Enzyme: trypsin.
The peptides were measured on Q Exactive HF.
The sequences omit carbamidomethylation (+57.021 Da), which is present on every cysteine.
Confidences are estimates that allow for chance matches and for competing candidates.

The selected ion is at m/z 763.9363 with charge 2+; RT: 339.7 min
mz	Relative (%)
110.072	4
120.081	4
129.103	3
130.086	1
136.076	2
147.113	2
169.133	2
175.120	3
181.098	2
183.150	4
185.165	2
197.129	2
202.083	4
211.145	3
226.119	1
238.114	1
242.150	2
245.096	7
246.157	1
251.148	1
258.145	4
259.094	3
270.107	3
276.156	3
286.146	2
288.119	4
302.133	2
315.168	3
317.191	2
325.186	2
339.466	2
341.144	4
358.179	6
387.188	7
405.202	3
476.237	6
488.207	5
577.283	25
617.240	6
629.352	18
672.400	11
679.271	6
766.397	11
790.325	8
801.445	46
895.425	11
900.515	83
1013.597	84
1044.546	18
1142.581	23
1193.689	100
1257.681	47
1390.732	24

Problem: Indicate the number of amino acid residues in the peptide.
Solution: 14 residues.

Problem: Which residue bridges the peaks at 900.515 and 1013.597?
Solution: gap=113.082; residue=leucine or isoleucine (L/I); residue mass=113.084

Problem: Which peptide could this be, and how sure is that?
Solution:
1. GVLPM[+15.9949]IVEELIAAR - 0.99

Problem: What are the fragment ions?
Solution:
  175.12 y1
  246.16 y2
  317.19 y3
  672.40 y6
  801.45 y7
  900.52 y8
  1013.60 y9
  1257.68 y11
  629.35 y11^2
  1193.69 y11-64
  129.10 a2
  183.15 internal LP-28
  211.15 internal LP
  245.10 internal PM[+15.9949]
  259.09 internal EE
  358.18 internal LPM[+15.9949]

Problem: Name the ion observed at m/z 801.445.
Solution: m/z 801.445 is identified as y7, representing the last 7 residues (EELIAAR), charge 1+.

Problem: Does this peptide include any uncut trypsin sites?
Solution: No missed sites.

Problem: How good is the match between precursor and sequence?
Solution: Computed m/z 763.9342, giving +2.8 ppm error.